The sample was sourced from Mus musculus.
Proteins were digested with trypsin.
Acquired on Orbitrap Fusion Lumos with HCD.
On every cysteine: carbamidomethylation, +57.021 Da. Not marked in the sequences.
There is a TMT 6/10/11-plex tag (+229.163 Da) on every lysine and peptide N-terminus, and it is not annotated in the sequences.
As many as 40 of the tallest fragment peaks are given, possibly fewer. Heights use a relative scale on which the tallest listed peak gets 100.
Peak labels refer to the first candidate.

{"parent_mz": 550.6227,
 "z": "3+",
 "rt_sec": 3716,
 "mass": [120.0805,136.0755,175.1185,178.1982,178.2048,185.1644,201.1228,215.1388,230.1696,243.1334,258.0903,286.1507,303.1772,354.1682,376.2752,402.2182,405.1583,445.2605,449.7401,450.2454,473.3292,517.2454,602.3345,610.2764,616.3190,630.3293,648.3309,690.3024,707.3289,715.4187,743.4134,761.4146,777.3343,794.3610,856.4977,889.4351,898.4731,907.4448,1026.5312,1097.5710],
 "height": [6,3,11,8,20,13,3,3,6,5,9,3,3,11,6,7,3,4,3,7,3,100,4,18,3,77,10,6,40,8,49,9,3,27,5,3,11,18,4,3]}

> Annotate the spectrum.
y1 +R at 175.1185, y2 +Q at 303.1772, y3 +F at 450.2454, y4 +C at 610.2764, y5 +P at 707.3289, y5^2+ at 354.1682, y6 +S at 794.3610, y7 +L at 907.4448, b2 +GD at 402.2182, b3 +D at 517.2454, b4 +I at 630.3293, b5 +L at 743.4134, b6 +L at 856.4977, y2-17 at 286.1507, y5-17 at 690.3024, y6-17 at 777.3343, y7-18 at 889.4351, a4 at 602.3345, a5 at 715.4187, int LS at 201.1228, int PC at 258.0903, int PCF at 405.1583, imm F at 120.0805, cleaved tag at 230.1696

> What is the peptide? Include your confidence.
GDDILLSPCFQR [very high, 99%]

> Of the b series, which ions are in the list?
b2, b3, b4, b5 and b6.